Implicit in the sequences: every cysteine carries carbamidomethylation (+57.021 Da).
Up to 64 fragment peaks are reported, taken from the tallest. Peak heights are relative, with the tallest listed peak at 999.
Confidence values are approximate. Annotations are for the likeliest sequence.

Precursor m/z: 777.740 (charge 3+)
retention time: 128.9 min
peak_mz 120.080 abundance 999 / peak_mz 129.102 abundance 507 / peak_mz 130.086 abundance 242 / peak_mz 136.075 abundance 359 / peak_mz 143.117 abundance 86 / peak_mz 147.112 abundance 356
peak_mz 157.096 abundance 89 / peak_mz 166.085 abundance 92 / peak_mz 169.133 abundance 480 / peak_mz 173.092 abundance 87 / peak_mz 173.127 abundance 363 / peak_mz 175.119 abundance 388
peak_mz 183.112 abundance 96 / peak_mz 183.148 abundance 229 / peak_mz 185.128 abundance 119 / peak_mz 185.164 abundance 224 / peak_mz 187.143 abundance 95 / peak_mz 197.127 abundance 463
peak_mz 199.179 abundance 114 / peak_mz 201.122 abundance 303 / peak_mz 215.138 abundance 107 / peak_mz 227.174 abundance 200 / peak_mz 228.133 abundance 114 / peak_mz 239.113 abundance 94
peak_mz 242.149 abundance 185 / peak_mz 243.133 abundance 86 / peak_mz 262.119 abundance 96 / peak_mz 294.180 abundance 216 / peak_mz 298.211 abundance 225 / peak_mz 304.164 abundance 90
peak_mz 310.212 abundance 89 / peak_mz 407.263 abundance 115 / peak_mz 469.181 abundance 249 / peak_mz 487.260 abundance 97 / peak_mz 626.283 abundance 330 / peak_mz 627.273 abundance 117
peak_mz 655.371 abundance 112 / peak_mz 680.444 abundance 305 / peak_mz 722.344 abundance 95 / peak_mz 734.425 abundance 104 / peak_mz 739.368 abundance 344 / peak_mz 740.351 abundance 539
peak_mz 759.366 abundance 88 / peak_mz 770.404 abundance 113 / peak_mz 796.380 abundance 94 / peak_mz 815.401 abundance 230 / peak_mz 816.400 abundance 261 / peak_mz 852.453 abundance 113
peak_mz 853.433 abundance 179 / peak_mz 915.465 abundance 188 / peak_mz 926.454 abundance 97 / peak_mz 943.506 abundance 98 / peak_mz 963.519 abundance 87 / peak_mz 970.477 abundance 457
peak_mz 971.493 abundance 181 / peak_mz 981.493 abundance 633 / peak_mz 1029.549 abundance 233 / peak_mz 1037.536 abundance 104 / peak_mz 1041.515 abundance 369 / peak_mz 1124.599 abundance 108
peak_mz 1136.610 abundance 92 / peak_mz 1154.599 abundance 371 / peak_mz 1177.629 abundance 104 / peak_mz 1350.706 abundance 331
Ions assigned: 147.112 (y1); 294.180 (y2); 407.263 (y3); 655.371 (y5); 770.404 (y6); 970.477 (y8); 1041.515 (y9); 1154.599 (y10); 1350.706 (y12); 239.113 (b2); 627.273 (b6); 740.351 (b7); 853.433 (b8); 981.493 (b9); 1177.629 (b11); 129.102 (y1-H2O); 130.086 (y1-NH3); 1136.610 (y10-H2O); 722.344 (b7-H2O); 298.211 (AIL internal); 310.212 (PVL internal); 120.080 (immonium F)
Ranking:
1) THTSQ(+0.98)AILQPVLAAEDFTIFK: moderate
2) THTSQAILQ(+0.98)PVLAAEDFTIFK: very weak
The doubt is over which residue is modified.
Source protein: Cilia- and flagella-associated protein 36 (CFAP36, Q96G28) | Precursor neutral mass: 2330.198 Da

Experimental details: In terms of species, the sample is from Homo sapiens. Sample conditions: run type: fraction series; strain: HEK293; material: cells; dose: 1 mg peptide; fraction: 03. Enzyme used for proteolysis: trypsin. Fragment ions were generated by HCD.